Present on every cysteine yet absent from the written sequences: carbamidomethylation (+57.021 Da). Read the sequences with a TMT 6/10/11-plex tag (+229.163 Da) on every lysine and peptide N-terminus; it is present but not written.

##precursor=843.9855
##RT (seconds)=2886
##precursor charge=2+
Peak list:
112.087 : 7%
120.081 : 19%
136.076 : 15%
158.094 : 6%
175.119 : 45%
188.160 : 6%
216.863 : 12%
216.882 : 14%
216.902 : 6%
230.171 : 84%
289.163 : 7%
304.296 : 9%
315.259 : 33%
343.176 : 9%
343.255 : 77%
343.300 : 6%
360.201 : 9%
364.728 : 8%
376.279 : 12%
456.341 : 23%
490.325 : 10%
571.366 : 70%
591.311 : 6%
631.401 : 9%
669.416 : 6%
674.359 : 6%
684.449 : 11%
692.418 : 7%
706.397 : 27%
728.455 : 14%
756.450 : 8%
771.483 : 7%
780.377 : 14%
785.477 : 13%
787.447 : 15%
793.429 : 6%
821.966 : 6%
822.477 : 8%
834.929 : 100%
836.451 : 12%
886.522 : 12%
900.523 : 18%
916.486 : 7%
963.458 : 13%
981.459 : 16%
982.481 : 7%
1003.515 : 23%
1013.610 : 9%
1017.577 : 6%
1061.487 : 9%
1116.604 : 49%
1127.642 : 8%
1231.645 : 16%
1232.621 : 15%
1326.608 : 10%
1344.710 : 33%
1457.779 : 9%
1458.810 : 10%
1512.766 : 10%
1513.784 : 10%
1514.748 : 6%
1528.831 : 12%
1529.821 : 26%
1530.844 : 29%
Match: LLDISELNTVGAGR
How sure: 0.99
Calculated monoisotopic mass: 1685.9515 Da
Error: +2.9 ppm
Neutral mass: 1685.956 Da
Order not shown by the fragments: T9-V10, G11-G13
Annotated peaks:
m/z 112.087: immonium R-NH3
m/z 158.094: y1-NH3
m/z 175.119: y1
m/z 230.171: whole tag
m/z 315.259: a1
m/z 343.176: y4-NH3
m/z 343.255: b1
m/z 360.201: y4
m/z 456.341: b2
m/z 571.366: b3
m/z 674.359: y7
m/z 684.449: b4
m/z 771.483: b5
m/z 787.447: y8
m/z 900.523: b6
m/z 916.486: y9
m/z 1003.515: y10
m/z 1013.610: b7
m/z 1116.604: y11
m/z 1127.642: b8
m/z 1231.645: y12
m/z 1344.710: y13

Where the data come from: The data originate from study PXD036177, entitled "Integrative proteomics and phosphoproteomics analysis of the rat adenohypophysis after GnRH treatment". This one is from Rattus norvegicus. Sample details: material: adenohypophysis; multiplexed conditions: negative control and GnRH (gonadorelin) treated. The digest was prepared with trypsin. Mass spectrometer: Q Exactive HF. Fragmentation method: HCD.